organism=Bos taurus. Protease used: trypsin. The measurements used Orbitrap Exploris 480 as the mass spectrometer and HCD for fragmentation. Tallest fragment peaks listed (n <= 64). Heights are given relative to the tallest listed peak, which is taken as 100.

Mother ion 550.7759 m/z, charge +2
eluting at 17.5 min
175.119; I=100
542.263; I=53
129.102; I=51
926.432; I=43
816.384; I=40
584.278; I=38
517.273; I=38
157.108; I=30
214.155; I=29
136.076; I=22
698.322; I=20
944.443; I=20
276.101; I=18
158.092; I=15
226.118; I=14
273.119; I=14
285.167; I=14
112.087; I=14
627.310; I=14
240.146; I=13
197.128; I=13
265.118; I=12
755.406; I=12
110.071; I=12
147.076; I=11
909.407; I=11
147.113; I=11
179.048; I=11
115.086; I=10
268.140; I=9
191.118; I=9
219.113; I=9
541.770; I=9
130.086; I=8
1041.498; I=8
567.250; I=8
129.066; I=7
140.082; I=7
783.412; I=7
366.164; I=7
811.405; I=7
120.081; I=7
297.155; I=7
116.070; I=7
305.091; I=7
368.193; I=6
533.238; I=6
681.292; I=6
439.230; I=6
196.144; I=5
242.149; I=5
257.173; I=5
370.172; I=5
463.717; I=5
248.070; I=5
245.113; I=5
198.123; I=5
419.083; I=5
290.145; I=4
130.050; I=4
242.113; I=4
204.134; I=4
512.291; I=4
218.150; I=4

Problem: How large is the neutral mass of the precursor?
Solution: Applying (m/z − 1.00728) × 2 yields 1099.537 Da.

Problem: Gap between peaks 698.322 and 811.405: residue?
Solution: Measured gap 113.083 versus residue mass 113.084: a match to leucine or isoleucine (L/I).

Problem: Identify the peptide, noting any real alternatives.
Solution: RQPSN[Deamidated]NLDR
Match confidence: 99%

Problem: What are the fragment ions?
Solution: {"112.087": "imm. R-NH3", "157.108": "y1-H2O", "158.092": "y1-NH3", "175.119": "y1", "198.123": "int QP-CO", "226.118": "int QP", "257.173": "a2", "268.140": "b2-NH3", "273.119": "y2-NH3", "285.167": "b2", "290.145": "y2", "463.717": "b8^2+", "517.273": "y4", "541.770": "precursor-H2O^2+", "542.263": "precursor-NH3^2+", "567.250": "b5-NH3", "584.278": "b5", "681.292": "b6-NH3", "698.322": "b6", "783.412": "a7", "811.405": "b7", "816.384": "y7", "909.407": "b8-NH3", "926.432": "b8", "944.443": "y8"}

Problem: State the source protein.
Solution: Protein kinase C alpha type (PRKCA, P04409), residues 325 to 333.

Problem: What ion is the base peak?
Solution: Peak at m/z 175.119, assigned y1: the last residue (R), charge 1+.